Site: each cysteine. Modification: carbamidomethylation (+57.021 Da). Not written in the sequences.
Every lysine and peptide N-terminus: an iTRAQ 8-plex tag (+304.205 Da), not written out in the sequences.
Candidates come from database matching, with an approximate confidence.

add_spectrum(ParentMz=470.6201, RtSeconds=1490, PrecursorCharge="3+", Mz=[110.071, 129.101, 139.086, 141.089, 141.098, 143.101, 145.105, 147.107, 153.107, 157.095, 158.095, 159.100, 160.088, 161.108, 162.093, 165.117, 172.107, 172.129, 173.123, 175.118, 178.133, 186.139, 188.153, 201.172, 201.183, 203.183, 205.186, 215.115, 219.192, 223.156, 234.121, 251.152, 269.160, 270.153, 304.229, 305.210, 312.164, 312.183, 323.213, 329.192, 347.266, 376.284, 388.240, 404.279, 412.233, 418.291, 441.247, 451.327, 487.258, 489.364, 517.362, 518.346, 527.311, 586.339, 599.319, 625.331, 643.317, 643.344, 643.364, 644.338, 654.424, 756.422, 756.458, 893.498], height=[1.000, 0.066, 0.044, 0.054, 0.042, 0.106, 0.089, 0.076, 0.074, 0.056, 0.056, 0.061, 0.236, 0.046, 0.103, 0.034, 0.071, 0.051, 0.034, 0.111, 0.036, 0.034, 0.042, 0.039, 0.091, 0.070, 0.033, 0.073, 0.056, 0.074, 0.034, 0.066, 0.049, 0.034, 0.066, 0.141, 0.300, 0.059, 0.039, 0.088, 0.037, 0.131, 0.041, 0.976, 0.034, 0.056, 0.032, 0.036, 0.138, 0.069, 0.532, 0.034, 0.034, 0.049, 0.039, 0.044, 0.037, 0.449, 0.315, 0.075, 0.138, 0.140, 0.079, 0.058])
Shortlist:
- VIHLGVGTPGR	99%
Formula: C56[13C]7H108N19[15N]O16 | Explained intensity: 63% | Backbone bonds with an ion: 8 of 10 | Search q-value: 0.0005 | Protein match: Protein CMSS1 (Cmss1, Q9CZT6) | Observed mass: 1408.838 Da | Stretches of unproven order: G7-T8, P9-G10
Annotation: 110.071 = immonium H, 129.101 = int. GV-CO, 157.095 = int. GV, 158.095 = y1-NH3, 175.118 = y1, 215.115 = y2-NH3, 305.210 = intact tag, 312.164 = y3-NH3, 329.192 = y3, 376.284 = a1, 404.279 = b1, 412.233 = y4-H2O, 487.258 = y5, 489.364 = a2, 517.362 = b2, 586.339 = y6, 625.331 = y7-H2O, 643.344 = y7, 654.424 = b3, 756.422 = y8, 893.498 = y9

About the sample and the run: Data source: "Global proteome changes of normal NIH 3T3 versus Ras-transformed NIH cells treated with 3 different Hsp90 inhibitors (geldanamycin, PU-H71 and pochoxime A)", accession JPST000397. The biological source of the sample is Mus musculus. Conditions of this sample: material: cultured fibroblast cells; time: 24 h treatment; medium: DMEM with 10% fetal bovine serum; mixed in run: normal NIH-3T3 and Ras-transformed NIH-3T3 cells treated with vehicle (DMSO), geldanamycin, PU-H71 or pochoxime A. The protease used was trypsin. Data were collected on TripleTOF 5600.